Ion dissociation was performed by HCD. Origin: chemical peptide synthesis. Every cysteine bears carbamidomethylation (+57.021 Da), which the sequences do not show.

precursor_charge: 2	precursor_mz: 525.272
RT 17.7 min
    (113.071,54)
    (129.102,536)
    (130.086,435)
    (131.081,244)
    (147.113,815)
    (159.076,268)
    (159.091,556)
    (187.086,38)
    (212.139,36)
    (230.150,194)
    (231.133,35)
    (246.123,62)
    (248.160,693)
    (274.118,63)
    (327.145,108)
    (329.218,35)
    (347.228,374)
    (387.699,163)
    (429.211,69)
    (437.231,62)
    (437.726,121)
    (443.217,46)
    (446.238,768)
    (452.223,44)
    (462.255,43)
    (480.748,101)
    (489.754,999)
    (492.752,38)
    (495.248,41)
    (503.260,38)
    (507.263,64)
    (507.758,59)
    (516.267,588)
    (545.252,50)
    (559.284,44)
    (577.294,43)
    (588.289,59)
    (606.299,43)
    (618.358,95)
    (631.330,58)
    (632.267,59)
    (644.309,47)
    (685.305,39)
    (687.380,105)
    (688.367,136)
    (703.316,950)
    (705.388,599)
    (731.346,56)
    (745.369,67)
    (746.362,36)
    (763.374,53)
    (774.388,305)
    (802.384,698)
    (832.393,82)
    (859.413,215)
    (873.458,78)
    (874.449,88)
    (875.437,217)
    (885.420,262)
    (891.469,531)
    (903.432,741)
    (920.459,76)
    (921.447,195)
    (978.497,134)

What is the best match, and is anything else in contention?
  ASWSRDVTK (99%)

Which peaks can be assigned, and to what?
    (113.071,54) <?>
    (129.102,536) <y1-H2O>
    (130.086,435) <y1-NH3>
    (131.081,244) <a2>
    (147.113,815) <y1>
    (159.076,268) <b2>
    (159.091,556) <Imm-W>
    (187.086,38) <?>
    (212.139,36) <?>
    (230.150,194) <y2-H2O>
    (231.133,35) <y2-NH3>
    (246.123,62) <internal SW-CO>
    (248.160,693) <y2>
    (274.118,63) <internal SW>
    (327.145,108) <b3-H2O>
    (329.218,35) <y3-H2O>
    (347.228,374) <y3>
    (387.699,163) <?>
    (429.211,69) <?>
    (437.231,62) <y7-H2O++>
    (437.726,121) <y7-NH3++>
    (443.217,46) <b8-H2O++>
    (446.238,768) <y7++>
    (452.223,44) <b8++>
    (462.255,43) <y4>
    (480.748,101) <y8-H2O++>
    (489.754,999) <y8++>
    (492.752,38) <?>
    (495.248,41) <?>
    (503.260,38) <?>
    (507.263,64) <?>
    (507.758,59) <?>
    (516.267,588) <parent-H2O++>
    (545.252,50) <?>
    (559.284,44) <?>
    (577.294,43) <?>
    (588.289,59) <b5>
    (606.299,43) <?>
    (618.358,95) <y5>
    (631.330,58) <?>
    (632.267,59) <?>
    (644.309,47) <?>
    (685.305,39) <b6-H2O>
    (687.380,105) <y6-H2O>
    (688.367,136) <y6-NH3>
    (703.316,950) <b6>
    (705.388,599) <y6>
    (731.346,56) <?>
    (745.369,67) <?>
    (746.362,36) <?>
    (763.374,53) <?>
    (774.388,305) <a7>
    (802.384,698) <b7>
    (832.393,82) <?>
    (859.413,215) <?>
    (873.458,78) <y7-H2O>
    (874.449,88) <y7-NH3>
    (875.437,217) <a8>
    (885.420,262) <b8-H2O>
    (891.469,531) <y7>
    (903.432,741) <b8>
    (920.459,76) <?>
    (921.447,195) <?>
    (978.497,134) <y8>